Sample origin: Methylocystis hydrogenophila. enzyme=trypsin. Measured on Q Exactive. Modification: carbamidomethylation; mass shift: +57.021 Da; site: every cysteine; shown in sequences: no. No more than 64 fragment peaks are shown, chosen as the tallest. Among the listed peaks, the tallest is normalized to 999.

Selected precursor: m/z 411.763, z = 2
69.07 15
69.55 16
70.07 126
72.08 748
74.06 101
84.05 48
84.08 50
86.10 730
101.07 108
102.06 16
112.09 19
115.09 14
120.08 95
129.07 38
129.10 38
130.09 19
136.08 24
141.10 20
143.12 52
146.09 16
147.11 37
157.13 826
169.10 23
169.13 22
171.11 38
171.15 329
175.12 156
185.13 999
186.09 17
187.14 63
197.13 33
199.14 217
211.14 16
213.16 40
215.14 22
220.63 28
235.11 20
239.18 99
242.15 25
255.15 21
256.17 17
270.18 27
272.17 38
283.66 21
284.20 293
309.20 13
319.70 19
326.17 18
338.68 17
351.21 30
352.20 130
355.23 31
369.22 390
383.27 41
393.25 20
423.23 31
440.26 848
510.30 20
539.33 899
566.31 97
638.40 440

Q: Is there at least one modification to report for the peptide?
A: No.

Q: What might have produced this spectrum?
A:
  ALVVAPPR [near certain]

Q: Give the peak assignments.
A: 185.13 = b2; 539.33 = y5; 440.26 = y4; 157.13 = a2; 72.08 = imm(V); 86.10 = imm(L/I); 638.40 = y6; 369.22 = y3; 171.15 = internal VV-CO; 284.20 = b3; 199.14 = internal VV; 175.12 = y1; 352.20 = y3-NH3; 70.07 = imm(P); 143.12 = internal VA-CO; 383.27 = b4; 213.16 = internal LV; 272.17 = y2; 171.11 = internal VA; 423.23 = y4-NH3; 351.21 = y3-H2O; 220.63 = y4^2; 270.18 = internal VVA; 169.10 = internal AP; 255.15 = y2-NH3; 141.10 = internal AP-CO; 112.09 = imm(R-NH3); 319.70 = y6^2

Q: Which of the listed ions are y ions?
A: y1, y2, y3, y4, y5 and y6.

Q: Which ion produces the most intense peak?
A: At m/z 185.13 the ion is b2, which denotes the first 2 residues (AL), charge 1+.

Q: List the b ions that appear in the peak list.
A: b2, b3 and b4.

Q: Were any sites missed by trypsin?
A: None were missed.